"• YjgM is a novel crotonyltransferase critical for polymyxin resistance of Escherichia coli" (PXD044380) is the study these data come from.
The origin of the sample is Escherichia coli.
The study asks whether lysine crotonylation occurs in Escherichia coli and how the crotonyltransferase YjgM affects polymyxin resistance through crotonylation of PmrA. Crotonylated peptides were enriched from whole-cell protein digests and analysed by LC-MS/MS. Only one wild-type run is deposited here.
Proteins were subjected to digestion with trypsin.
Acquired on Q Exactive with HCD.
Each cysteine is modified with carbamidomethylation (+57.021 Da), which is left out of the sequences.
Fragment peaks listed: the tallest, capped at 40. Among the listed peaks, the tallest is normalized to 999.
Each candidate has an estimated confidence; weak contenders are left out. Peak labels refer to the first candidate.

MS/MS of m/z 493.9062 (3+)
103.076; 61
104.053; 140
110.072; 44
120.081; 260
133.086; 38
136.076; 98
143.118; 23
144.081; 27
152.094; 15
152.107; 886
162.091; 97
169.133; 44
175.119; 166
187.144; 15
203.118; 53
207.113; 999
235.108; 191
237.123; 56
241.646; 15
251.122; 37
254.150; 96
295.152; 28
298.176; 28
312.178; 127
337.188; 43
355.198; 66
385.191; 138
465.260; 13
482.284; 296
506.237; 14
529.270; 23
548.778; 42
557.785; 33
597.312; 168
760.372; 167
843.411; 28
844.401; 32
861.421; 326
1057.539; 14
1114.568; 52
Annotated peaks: [(104.05, "immonium M"), (110.07, "immonium H"), (120.08, "immonium F"), (136.08, "immonium Y"), (175.12, "y1"), (207.11, "a2"), (235.11, "b2"), (241.65, "y4²⁺"), (254.15, "GK(cr) internal"), (295.15, "y2-NH3"), (298.18, "K(cr)T internal"), (312.18, "y2"), (337.19, "GK(cr)T-H2O internal"), (355.20, "GK(cr)T internal"), (385.19, "MGK(cr) internal"), (465.26, "y4-NH3"), (482.28, "y4"), (529.27, "y8²⁺"), (548.78, "y9-H2O²⁺"), (557.79, "y9²⁺"), (597.31, "y5"), (760.37, "y6"), (843.41, "y7-H2O"), (844.40, "y7-NH3"), (861.42, "y7"), (1057.54, "y8"), (1114.57, "y9")]
ID: SFMGK(cr)TYDGIHR [99%]
Theoretical neutral mass: 1478.6976 Da
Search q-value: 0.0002
Protein match: Putative peroxiredoxin bcp (bcp, P0AE54)
Residues: 110-121
Organism: Escherichia coli
Residues whose order the peaks leave open: S1-F2, G9-I10